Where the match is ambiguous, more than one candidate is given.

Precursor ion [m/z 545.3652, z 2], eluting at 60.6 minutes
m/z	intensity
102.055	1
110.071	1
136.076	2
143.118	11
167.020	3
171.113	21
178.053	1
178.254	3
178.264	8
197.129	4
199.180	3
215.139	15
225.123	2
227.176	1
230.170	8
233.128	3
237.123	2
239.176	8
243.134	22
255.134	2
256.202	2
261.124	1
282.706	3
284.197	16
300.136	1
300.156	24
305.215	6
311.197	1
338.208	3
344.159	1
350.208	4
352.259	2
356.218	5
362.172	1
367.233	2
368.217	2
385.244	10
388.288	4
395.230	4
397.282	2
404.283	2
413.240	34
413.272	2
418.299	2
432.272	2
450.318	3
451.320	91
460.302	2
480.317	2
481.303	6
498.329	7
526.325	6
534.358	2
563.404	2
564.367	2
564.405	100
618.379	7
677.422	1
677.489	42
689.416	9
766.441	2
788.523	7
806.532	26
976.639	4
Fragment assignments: 451.320 (y1) | 564.405 (y2) | 677.489 (y3) | 243.134 (b2) | 356.218 (b3) | 413.240 (b4) | 526.325 (b5) | 225.123 (b2-H2O) | 338.208 (b3-H2O) | 395.230 (b4-H2O) | 215.139 (a2) | 385.244 (a4) | 498.329 (a5) | 143.118 (int LG-CO) | 171.113 (int LG) | 199.180 (int IL-CO) | 227.176 (int IL) | 284.197 (int LGI) | 397.282 (int LGIL) | 305.215 (cleaved tag)
Proposed sequence: [Acetyl]-TVLGILK[TMTpro] [near certain]
Modified residues: acetylation on the N-terminus and a TMTpro tag on K7
Precursor error: +2.6 ppm
Matched intensity: 69%
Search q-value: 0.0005
Source protein: PAT complex subunit Asterix (Wdr83os, Q3UI07)
Taxon: Mus musculus
Neutral mass: 1088.716 Da

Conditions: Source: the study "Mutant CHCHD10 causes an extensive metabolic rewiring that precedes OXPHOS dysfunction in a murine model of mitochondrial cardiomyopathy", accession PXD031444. In terms of species, the sample is from Mus musculus. The sample: material: heart. For digestion, trypsin was used. MS instrument: Orbitrap Fusion Lumos | fragmentation: HCD.